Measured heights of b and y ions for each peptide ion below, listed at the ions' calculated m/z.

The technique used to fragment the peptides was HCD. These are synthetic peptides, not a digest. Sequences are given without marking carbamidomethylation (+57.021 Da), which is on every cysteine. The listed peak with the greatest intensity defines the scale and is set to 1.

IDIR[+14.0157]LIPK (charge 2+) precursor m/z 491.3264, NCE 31
	[244.166:1.00] = y2
	[738.487:0.92] = b6
	[377.271:0.66] = y6²⁺
	[625.403:0.32] = b5
	[147.113:0.12] = y1
	[868.561:0.10] = y7
	[512.319:0.07] = b4
	[753.535:0.06] = y6
	[229.118:0.03] = b2
	[313.205:0.03] = b5²⁺
	[357.250:0.02] = y3
	[369.747:0.02] = b6²⁺
	[418.274:0.02] = b7²⁺
	[434.784:0.02] = y7²⁺
	[640.450:0.01] = y5

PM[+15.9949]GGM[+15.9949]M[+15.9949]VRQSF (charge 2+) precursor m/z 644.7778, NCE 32
	[245.095:1.00] = b2
	[1044.460:0.75] = y9
	[537.278:0.49] = y4
	[636.346:0.18] = y5
	[783.382:0.18] = y6
	[166.086:0.16] = y1
	[253.118:0.15] = y2
	[302.117:0.15] = b3
	[596.251:0.15] = y10²⁺
	[1191.495:0.15] = y10
	[987.439:0.12] = y8
	[381.177:0.09] = y3
	[518.722:0.07] = b9²⁺
	[359.138:0.06] = b4
	[506.174:0.06] = b5
	[930.417:0.06] = y7

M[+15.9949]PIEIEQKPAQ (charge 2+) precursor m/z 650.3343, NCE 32
	[315.166:1.00] = y3
	[942.489:0.58] = y8
	[700.362:0.56] = y6
	[358.180:0.54] = b3
	[813.446:0.47] = y7
	[147.076:0.37] = y1
	[245.095:0.34] = b2
	[443.261:0.31] = y4
	[487.222:0.29] = b4
	[1055.573:0.23] = y9
	[571.320:0.21] = y5
	[576.817:0.18] = y10²⁺
	[1152.626:0.14] = y10
	[218.114:0.13] = y2
	[577.300:0.13] = b10²⁺
	[600.306:0.13] = b5
	[729.349:0.08] = b6
	[857.407:0.07] = b7
	[1153.592:0.07] = b10
	[541.781:0.04] = b9²⁺